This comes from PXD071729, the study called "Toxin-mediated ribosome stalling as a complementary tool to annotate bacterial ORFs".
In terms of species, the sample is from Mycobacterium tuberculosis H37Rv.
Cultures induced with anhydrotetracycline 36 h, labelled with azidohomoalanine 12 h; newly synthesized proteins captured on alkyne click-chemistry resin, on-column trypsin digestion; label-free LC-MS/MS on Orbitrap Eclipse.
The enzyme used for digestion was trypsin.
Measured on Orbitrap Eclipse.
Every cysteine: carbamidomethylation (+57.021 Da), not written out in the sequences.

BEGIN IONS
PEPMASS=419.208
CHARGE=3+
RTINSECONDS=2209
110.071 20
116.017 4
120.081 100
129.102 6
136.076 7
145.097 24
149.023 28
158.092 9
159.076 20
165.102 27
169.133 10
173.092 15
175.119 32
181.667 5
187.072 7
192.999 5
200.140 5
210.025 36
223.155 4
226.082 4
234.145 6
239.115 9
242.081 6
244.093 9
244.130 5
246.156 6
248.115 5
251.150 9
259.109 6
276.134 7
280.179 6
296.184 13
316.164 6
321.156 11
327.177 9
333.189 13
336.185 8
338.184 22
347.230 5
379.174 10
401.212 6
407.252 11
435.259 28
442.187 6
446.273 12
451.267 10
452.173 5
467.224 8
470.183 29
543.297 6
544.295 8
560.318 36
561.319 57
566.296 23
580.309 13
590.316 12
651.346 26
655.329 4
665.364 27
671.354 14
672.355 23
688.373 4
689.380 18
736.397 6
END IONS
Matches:
1. HTACPVNELSK, probable
Molecular formula: C52H86N16O18S
Calculated mass: 1254.6027 Da
Bonds covered: 6 of 10
Protein match: Putative S-adenosyl-L-methionine-dependent methyltransferase Rv0726c (Rv0726c, P9WFI7)
Residues the ladder does not order: H1-T2, A3-C4, N7-E8, S10-K11
Fragment assignments: 234.15 y(2), 347.23 y(3), 590.32 y(5), 689.38 y(6), 239.12 b(2), 470.18 b(4), 129.10 y(1)-H2O, 672.36 y(6)-NH3, 452.17 b(4)-H2O, 442.19 a(4), 110.07 immonium H
Looks chimeric with: FQNLSAR, 2+, precursor 418.22. Ions: 175.12 y(1), 246.16 y(2), 276.13 b(2), 333.19 y(3), 446.27 y(4), 560.32 y(5), 688.37 y(6)